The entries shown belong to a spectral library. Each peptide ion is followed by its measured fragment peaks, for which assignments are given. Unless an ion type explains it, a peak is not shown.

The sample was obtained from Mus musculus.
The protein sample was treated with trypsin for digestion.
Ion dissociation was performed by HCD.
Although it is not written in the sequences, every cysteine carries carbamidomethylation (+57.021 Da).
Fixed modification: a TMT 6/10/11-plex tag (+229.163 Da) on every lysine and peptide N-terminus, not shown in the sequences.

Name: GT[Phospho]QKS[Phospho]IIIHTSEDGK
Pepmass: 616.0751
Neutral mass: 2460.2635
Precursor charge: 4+
pico m/z 102.055, int. 8 [E immonium]
pico m/z 110.072, int. 100 [H immonium]
pico m/z 230.170, int. 35 [intact tag]
pico m/z 370.230, int. 9 [b2-H3PO4]
pico m/z 376.275, int. 13 [y1]
pico m/z 433.297, int. 37 [y2]
pico m/z 511.775, int. 11 [b5-H3PO4²⁺]
pico m/z 548.324, int. 18 [y3]
pico m/z 568.316, int. 15 [b6-H3PO4²⁺]
pico m/z 624.858, int. 15 [b7-H3PO4²⁺]
pico m/z 625.360, int. 20 [b7-H3PO4²⁺ 13C]
pico m/z 677.366, int. 13 [y4]
pico m/z 681.403, int. 9 [b8-H3PO4²⁺]
pico m/z 681.902, int. 14 [b8-H3PO4²⁺ 13C]
pico m/z 764.398, int. 24 [y5]
pico m/z 865.446, int. 17 [y6]
Conf.: secure

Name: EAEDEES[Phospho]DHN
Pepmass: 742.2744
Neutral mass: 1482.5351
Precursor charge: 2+
pico m/z 110.072, int. 100 [H immonium]
pico m/z 230.170, int. 15 [intact tag]
pico m/z 253.093, int. 5 [y2-NH3]
pico m/z 270.120, int. 15 [y2]
pico m/z 331.217, int. 5 [a1]
pico m/z 359.213, int. 16 [b1]
pico m/z 559.292, int. 7 [b3]
pico m/z 627.257, int. 14 [b9-H3PO4²⁺]
pico m/z 674.320, int. 40 [b4]
pico m/z 693.284, int. 20 [parent-H3PO4²⁺]
pico m/z 803.356, int. 22 [b5]
pico m/z 932.400, int. 5 [b6]
pico m/z 1116.453, int. 50 [b8-H3PO4]
Conf.: secure